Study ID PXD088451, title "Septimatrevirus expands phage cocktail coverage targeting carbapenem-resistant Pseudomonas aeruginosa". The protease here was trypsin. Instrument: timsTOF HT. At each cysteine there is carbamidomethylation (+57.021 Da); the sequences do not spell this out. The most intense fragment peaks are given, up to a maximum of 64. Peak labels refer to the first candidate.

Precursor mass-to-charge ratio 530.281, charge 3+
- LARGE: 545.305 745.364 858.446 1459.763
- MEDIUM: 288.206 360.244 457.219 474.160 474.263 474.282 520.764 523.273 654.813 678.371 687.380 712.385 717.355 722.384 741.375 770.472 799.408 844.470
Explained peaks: 288.206 -> y(2) +LR | 474.263 -> y(4) +DA | 545.305 -> y(5) +A | 844.470 -> y(7) +IW | 745.364 -> b(7) | 858.446 -> b(8) +I | 678.371 -> y(11)-H2O²⁺
Candidate: GASFRPEIWADALR
Probability correct: 90%
Chemical formula: C72H109N21O20
Observed mass: 1587.821 Da
Residues whose order the peaks leave open: G1-E7, D11-A12, L13-R14